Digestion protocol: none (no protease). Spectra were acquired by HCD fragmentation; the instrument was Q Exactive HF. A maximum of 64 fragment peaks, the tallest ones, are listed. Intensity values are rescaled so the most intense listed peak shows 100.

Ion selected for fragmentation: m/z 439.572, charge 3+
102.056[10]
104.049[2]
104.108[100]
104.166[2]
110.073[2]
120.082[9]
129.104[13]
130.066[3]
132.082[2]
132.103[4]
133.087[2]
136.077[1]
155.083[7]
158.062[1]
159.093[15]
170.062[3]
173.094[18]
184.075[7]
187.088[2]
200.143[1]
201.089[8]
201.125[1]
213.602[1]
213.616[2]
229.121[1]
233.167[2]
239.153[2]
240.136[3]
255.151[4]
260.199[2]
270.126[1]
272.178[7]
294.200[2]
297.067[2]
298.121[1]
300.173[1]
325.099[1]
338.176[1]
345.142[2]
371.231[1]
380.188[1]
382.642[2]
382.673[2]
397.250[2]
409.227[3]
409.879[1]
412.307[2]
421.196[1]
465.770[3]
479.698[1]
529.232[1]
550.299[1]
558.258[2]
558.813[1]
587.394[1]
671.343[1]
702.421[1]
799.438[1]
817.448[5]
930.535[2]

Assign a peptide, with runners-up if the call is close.
AEWLDDAKQKL (near certain, 99%)

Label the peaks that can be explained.
a2 at 173.094, immonium W at 159.093, immonium E at 102.056, b2 at 201.089, y7 at 817.448, y1 at 132.103, y8 2+ at 465.770, y7 2+ at 409.227, y5 2+ at 294.200, y8 at 930.535, y2 at 260.199, y9-NH3 2+ at 550.299, y9 2+ at 558.813, y5 at 587.394, y6 at 702.421, y3-NH3 at 371.231, y7-H2O at 799.438

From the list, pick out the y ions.
y1, y2, y5, y6, y7, y8 and y9.

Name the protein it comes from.
Liprin-alpha-3 (PPFIA3, O75145), residues 351 to 361.

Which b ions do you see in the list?
b2.

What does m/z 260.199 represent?
The ion y2 accounts for m/z 260.199: the last 2 residues (KL), charge 1+.